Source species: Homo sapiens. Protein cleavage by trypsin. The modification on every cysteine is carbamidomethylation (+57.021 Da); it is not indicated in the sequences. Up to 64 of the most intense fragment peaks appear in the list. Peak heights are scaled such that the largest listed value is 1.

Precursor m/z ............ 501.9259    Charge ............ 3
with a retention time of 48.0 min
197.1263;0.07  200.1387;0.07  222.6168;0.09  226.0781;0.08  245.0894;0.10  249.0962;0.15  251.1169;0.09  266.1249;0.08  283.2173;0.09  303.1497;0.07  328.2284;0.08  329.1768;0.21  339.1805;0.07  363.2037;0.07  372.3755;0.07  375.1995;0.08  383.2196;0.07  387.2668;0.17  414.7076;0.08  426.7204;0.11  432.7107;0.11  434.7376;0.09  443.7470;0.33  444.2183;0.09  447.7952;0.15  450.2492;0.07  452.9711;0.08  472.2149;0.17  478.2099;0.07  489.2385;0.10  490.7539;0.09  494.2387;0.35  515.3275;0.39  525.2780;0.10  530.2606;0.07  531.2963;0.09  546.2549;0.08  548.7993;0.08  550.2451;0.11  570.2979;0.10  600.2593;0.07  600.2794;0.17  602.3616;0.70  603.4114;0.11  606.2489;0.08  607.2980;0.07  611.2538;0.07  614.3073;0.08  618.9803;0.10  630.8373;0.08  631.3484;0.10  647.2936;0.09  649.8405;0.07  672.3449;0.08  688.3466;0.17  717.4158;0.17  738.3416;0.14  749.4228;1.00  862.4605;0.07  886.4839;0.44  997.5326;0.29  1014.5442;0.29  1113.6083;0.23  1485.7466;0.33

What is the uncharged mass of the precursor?
M = (m/z − 1.00728) × 3 = 1502.756 Da.

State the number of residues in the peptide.
12 residues.

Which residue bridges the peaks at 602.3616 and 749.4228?
The two peaks differ by 147.0612; this matches phenylalanine (F), residue mass 147.0684.

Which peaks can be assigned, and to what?
387.27 [y(3)], 515.33 [y(4)], 602.36 [y(5)], 749.42 [y(6)], 886.48 [y(7)], 443.75 [y(7)++], 1014.54 [y(8)], 1113.61 [y(9)], 630.84 [y(10)++], 688.35 [y(11)++], 434.74 [y(7)-H2O++], 997.53 [y(8)-NH3], 548.80 [y(9)-NH3++], 226.08 [b(2)-H2O], 472.21 [b(4)-H2O], 600.28 [b(5)-H2O], 550.25 [b(9)-H2O++], 266.12 [int QH], 329.18 [int SQI], 375.20 [int FVQ]

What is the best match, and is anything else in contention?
{"QDFVQHFSQIVR": 0.99}